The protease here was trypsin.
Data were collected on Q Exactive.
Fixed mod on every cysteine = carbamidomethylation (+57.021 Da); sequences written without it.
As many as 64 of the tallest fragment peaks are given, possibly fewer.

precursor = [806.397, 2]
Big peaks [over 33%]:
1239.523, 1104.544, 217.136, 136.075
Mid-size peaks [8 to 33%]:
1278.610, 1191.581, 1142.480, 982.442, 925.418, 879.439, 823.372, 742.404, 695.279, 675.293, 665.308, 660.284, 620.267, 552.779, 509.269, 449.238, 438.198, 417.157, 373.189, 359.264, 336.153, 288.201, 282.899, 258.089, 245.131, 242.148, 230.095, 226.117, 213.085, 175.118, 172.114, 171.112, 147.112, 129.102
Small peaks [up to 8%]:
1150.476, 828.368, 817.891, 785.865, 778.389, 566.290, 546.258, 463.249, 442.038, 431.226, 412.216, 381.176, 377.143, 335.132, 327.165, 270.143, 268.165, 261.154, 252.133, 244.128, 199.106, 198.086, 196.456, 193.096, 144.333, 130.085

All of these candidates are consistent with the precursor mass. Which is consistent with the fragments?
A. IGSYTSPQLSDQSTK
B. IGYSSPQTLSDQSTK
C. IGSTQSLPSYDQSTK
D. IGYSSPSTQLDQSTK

Which one? B, IGYSSPQTLSDQSTK. The b and y ion matches total 6 for A, 10 for B, 5 for C and 7 for D.

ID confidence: 0.99
Peak identities:
- 136.075: imm(Y)
- 1104.544: y10
- 129.102: y1-H2O
- 665.308: y6
- 879.439: y8
- 147.112: y1
- 1191.581: y11
- 1278.610: y12
- 171.112: b2
- 552.779: y10++
- 778.389: y7
- 463.249: y4
- 327.165: PQT internal
- 130.085: y1-NH3